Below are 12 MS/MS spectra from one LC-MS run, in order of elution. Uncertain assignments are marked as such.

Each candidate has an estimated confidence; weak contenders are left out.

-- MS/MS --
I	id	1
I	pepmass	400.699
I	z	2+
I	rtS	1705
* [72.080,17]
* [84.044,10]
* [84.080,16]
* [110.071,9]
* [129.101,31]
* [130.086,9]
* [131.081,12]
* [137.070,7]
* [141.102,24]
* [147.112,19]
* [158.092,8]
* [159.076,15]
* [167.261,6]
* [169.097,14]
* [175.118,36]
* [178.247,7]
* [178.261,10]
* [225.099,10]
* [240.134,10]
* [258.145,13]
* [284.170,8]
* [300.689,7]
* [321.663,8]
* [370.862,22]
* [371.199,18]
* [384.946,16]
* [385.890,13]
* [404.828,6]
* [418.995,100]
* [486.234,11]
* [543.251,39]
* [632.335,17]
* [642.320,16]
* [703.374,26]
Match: GTVGN[Deamidated]SHK
How sure: 0.98
Alternatives: n/a
Calculated monoisotopic mass: 799.3824 Da | Residues whose order the peaks leave open: G1-T2
Identified fragments: 72.080 immonium V; 84.080 immonium K-17; 110.071 immonium H; 129.101 y1-18; 130.086 y1-17; 131.081 a2; 147.112 y1; 159.076 b2; 240.134 b3-18; 258.145 b3; 284.170 y2; 321.663 y6^2+; 371.199 y3; 486.234 y4; 543.251 y5; 642.320 y6

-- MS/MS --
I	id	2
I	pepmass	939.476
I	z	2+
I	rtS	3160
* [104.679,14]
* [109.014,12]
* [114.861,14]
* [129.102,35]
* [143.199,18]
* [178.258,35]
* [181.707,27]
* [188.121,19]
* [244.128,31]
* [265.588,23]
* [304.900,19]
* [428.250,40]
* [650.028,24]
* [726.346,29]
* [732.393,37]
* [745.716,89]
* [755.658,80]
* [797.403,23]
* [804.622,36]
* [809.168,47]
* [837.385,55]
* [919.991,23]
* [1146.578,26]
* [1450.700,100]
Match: KN[Deamidated]ALPSSTSTSAPVSSTNK
How sure: 0.55
Alternatives: n/a
Identified fragments: 129.102 y1-18; 244.128 b2; 428.250 b4; 732.393 y7; 1450.700 y15

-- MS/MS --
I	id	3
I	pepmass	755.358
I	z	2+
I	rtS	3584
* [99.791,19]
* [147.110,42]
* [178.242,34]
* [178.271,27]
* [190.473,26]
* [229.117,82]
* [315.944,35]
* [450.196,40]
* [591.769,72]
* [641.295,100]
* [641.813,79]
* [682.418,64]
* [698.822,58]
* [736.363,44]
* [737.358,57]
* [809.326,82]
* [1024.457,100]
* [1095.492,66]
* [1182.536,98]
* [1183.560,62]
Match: LDVSASKTEEC[+71.0371]EK
How sure: 0.90
Alternatives: n/a
Identified fragments: 147.110 y1; 229.117 b2; 450.196 y3; 591.769 y10^2+; 641.295 y11^2+; 698.822 y12^2+; 809.326 y6; 1024.457 y8; 1095.492 y9; 1182.536 y10

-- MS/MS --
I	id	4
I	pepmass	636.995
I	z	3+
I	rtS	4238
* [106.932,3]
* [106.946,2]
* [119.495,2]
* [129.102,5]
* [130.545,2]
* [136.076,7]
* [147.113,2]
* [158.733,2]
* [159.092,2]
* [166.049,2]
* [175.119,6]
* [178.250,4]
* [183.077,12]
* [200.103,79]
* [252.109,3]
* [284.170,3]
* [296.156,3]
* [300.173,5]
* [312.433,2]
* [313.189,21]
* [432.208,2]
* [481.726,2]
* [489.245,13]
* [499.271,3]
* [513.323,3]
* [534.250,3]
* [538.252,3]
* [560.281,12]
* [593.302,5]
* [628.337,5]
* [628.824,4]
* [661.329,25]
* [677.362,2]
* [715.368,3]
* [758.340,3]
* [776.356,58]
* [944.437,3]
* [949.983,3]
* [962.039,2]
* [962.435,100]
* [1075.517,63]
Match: DVVIKFEIWDTAGQER as its M+3 isotope
How sure: 0.90
Alternatives: n/a
Calculated monoisotopic mass: 1904.9632 Da | Residues whose order the peaks leave open: D1-E7, G13-E15
Identified fragments: 159.092 immonium W; 175.119 y1; 296.156 b3-18; 300.173 int(IW); 481.726 y8^2+; 489.245 y4; 560.281 y5; 661.329 y6; 758.340 y7-18; 776.356 y7; 944.437 y8-18; 962.435 y8; 1075.517 y9

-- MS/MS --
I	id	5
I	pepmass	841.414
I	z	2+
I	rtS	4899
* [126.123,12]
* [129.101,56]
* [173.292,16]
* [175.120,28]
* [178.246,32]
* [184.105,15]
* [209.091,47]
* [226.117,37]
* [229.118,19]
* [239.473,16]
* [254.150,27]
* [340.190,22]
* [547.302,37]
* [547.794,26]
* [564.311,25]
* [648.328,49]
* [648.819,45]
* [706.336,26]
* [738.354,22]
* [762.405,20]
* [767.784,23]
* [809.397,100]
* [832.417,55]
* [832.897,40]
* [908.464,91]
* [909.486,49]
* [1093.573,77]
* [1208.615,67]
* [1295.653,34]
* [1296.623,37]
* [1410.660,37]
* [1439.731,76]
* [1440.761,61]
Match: GTLDSN[+0.9840]GKVAC[+71.0371]FLER
How sure: 0.90
Alternatives: n/a
Identified fragments: 175.120 y1; 229.118 int(LD); 254.150 b3-18; 547.302 y9^2+; 564.311 y4; 648.328 y11^2+; 738.354 y5; 809.397 y6; 832.417 precursor-18^2+; 832.897 precursor-17^2+; 908.464 y7; 1093.573 y9; 1208.615 y10; 1295.653 y11; 1410.660 y12

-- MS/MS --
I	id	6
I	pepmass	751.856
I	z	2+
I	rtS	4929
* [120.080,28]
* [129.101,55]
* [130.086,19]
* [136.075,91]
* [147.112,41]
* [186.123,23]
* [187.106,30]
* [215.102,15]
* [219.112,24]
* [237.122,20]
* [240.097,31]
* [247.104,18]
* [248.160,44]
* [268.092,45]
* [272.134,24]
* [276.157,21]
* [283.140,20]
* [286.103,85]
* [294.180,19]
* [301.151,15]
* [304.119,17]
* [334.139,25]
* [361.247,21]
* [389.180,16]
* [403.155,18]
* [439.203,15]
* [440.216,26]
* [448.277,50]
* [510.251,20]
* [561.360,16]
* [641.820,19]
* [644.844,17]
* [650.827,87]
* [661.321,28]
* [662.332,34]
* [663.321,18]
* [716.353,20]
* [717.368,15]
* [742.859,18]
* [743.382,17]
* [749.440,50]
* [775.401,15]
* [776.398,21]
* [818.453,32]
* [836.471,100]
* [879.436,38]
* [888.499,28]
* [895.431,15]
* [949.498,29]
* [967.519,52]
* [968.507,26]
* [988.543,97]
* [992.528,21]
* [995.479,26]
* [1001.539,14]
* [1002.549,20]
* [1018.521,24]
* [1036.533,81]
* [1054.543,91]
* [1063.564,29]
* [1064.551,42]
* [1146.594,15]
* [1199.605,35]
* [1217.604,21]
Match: unassigned

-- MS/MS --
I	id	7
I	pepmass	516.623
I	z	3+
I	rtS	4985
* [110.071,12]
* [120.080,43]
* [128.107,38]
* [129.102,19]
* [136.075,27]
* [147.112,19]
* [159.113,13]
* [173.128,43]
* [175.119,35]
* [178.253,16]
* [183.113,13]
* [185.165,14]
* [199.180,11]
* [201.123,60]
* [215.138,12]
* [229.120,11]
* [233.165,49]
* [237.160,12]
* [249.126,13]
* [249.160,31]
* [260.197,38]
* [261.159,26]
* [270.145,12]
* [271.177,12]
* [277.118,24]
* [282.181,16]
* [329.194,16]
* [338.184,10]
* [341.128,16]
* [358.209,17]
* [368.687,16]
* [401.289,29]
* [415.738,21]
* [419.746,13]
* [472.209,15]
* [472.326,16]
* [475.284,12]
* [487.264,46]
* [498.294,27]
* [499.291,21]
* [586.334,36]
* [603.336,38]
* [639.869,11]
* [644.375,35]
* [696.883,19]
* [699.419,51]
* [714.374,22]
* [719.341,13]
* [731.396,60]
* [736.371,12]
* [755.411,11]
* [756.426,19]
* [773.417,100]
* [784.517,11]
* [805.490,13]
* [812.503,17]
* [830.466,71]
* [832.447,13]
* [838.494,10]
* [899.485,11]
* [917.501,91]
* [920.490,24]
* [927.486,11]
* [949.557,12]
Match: [Acetyl]-LNETVHILVGTPGR
How sure: 0.85
Alternatives: n/a
Calculated monoisotopic mass: 1546.8467 Da | Residues whose order the peaks leave open: E3-V5, G10-T11, P12-G13
Identified fragments: 110.071 immonium H; 128.107 a1; 175.119 y1; 270.145 b2; 329.194 y3; 338.184 int(TVH); 368.687 b6^2+; 475.284 y9^2+; 487.264 y5; 586.334 y6; 639.869 y12^2+; 696.883 y13^2+; 699.419 y7; 719.341 b6-17; 736.371 b6; 812.503 y8; 949.557 y9

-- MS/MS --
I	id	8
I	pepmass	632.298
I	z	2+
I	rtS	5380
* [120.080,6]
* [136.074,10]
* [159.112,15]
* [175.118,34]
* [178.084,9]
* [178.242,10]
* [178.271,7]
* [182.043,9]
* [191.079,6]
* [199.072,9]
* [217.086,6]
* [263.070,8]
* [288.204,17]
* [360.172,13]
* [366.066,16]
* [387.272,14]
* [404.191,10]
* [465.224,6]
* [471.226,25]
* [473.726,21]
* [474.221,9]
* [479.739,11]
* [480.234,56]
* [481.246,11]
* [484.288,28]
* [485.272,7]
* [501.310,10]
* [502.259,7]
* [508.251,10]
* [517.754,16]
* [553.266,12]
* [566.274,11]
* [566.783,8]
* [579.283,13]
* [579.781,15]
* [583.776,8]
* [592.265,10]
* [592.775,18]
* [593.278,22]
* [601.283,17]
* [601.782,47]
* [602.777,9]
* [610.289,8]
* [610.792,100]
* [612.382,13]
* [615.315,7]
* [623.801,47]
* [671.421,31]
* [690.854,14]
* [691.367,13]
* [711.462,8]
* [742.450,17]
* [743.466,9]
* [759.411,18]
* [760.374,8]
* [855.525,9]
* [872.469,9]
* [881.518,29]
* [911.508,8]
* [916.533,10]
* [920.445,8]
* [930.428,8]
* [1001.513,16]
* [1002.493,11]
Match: DM[Oxidation]ELDENLLR
How sure: 0.65
Alternatives: n/a
Identified fragments: 175.118 y1; 199.072 b2-64; 263.070 b2; 288.204 y2; 566.274 y9-17^2+; 759.411 y6; 872.469 y7; 1001.513 y8

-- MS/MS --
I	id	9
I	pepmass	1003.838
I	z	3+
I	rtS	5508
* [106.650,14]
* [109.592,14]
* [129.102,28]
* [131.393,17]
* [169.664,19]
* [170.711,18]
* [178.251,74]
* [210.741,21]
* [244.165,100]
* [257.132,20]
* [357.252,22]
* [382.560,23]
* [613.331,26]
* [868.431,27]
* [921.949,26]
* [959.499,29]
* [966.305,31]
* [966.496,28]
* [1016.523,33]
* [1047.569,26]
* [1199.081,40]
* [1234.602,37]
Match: ADLNKAFSMNPAFQTSHTFSIGSQALPK as its M+1 isotope
How sure: 0.35
Alternatives: ADLNKAFSMNPAFQ[Deamidated]TSHTFSIGSQALPK (0.15); ADLNKAFSMN[Deamidated]PAFQTSHTFSIGSQALPK (0.05)
Identified fragments (first sequence): 129.102 y1-18; 244.165 y2; 357.252 y3; 613.331 b6; 921.949 b17-18^2+; 1047.569 y10

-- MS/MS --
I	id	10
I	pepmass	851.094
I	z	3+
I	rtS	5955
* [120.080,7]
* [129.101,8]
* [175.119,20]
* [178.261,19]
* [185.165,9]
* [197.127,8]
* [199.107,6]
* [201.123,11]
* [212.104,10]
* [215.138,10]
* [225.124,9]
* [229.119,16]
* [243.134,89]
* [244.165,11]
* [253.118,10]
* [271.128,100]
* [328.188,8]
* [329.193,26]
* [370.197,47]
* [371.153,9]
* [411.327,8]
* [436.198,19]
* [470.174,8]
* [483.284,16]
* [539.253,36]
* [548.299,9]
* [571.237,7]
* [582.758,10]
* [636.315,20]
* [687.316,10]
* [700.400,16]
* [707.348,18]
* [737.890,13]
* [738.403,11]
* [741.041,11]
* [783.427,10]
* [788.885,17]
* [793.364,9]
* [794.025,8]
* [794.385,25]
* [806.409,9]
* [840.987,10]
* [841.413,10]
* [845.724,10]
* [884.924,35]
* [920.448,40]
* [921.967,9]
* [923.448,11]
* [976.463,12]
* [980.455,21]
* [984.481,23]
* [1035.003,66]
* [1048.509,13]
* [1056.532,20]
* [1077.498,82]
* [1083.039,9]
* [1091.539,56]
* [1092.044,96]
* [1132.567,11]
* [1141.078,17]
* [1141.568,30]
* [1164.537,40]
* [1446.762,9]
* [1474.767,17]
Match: no reliable match

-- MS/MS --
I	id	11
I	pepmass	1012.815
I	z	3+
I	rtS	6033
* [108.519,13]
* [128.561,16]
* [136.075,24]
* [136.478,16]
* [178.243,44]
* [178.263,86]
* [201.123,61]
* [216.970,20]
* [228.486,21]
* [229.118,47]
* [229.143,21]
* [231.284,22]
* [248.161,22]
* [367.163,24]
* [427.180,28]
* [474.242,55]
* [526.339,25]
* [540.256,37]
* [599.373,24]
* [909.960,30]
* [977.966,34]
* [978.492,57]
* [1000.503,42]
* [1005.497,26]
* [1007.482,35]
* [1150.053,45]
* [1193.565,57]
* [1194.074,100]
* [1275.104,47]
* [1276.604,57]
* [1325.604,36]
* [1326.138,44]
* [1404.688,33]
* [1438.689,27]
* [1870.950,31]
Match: DLGTTYSC[+71.0371]VAHFANDRVDIIANDQGNR
How sure: 0.90
Alternatives: n/a
Identified fragments: 136.075 immonium Y; 201.123 a2; 229.118 b2; 474.242 y4; 977.966 y17^2+; 1000.503 y9; 1150.053 y20^2+; 1193.565 y21^2+; 1194.074 y21^2+ isotope; 1275.104 y22^2+; 1325.604 y23^2+; 1404.688 y25^2+

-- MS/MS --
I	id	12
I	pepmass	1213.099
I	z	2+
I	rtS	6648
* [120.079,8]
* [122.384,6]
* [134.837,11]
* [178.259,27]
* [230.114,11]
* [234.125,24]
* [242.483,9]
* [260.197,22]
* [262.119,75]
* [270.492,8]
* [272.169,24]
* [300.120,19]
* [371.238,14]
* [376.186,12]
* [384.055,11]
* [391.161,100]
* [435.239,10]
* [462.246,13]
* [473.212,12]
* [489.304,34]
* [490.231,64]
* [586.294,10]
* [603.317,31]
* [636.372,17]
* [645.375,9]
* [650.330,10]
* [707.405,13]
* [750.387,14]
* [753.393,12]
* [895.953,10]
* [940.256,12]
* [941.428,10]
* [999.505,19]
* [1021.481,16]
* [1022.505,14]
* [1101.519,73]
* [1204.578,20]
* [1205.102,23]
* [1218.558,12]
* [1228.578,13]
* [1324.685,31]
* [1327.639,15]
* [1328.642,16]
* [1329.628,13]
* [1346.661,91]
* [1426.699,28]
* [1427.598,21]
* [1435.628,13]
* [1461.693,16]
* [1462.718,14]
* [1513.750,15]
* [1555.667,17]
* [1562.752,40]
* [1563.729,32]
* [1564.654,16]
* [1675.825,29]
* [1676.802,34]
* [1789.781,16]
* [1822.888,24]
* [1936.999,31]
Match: NFEVLFLTDPIDEYAFTQLK + a sodium ion in place of a proton (+21.982 Da) (site open)
How sure: 0.90
Alternatives: n/a
Identified fragments: 120.079 immonium F; 230.114 int(TQ); 234.125 a2; 260.197 y2; 262.119 b2; 376.186 int(FEV); 391.161 b3; 473.212 b4-17; 489.304 y4; 490.231 b4; 586.294 b5-17; 603.317 b5; 636.372 y5; 707.405 y6; 750.387 b6; 999.505 y8; 1101.519 b9; 1204.578 precursor-17^2+; 1324.685 y11; 1426.699 b12; 1461.693 y12; 1562.752 y13; 1675.825 y14; 1822.888 y15

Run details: Yeast (Saccharomyces cerevisiae) strains expressing HA-tagged Tom40 or a Tom40-18 variant were compared with a pdr5-deletion strain carrying the empty p426-ADH vector, four replicates each. The design likely probes proteins associated with the mitochondrial outer membrane translocase Tom40. Sample conditions: organism: Saccharomyces cerevisiae. Enzyme used for proteolysis: trypsin. Peptide fragmentation: HCD.